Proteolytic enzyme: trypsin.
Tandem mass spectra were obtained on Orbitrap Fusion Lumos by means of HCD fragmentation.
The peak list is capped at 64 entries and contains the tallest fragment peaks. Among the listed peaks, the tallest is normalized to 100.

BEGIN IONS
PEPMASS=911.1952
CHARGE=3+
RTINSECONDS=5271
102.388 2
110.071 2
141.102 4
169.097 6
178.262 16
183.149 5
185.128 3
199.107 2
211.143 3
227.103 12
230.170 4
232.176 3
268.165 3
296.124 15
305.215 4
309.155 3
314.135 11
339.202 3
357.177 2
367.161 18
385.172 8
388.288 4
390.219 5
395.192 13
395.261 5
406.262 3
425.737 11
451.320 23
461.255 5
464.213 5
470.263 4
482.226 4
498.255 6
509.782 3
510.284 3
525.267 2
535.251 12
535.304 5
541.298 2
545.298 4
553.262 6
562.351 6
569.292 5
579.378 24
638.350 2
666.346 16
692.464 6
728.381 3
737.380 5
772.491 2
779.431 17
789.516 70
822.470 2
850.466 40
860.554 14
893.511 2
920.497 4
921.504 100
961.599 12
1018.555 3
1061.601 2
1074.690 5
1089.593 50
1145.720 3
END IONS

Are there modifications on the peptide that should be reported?
Yes, list a TMTpro tag on the N-terminus and a TMTpro tag on K21.

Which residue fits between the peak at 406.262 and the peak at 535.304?
Peak-to-peak difference 129.042; matches glutamate (E), residue mass 129.043.

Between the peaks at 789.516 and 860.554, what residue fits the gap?
A difference of 71.038 is observed; it matches alanine (A), residue mass 71.037.

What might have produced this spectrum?
[+304.2071]-TEMLAAPAPESALAITAPIQK[+304.2071]
Confidence in the match: 99%

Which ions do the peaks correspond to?
141.102 AP-CO internal, 169.097 AP internal, 183.149 PI-CO internal, 185.128 LA internal, 199.107 PE-CO internal, 211.143 PI internal, 227.103 PE internal, 296.124 PES-H2O internal, 305.215 intact tag, 314.135 PES internal, 339.202 PIQ internal, 385.172 APES internal, 395.192 PAPE internal, 395.261 y4 2+, 406.262 b1, 451.320 y1, 482.226 PAPES internal, 498.255 PESAL internal, 535.304 b2, 553.262 PAPESA internal, 562.351 y2-NH3, 569.292 PESALA internal, 579.378 y2, 638.350 a3, 666.346 b3, 692.464 y3, 772.491 y4-NH3, 779.431 b4, 789.516 y4, 822.470 a5, 850.466 b5, 860.554 y5, 893.511 a6, 921.504 b6, 961.599 y6, 1018.555 b7, 1061.601 a8, 1074.690 y7, 1089.593 b8, 1145.720 y8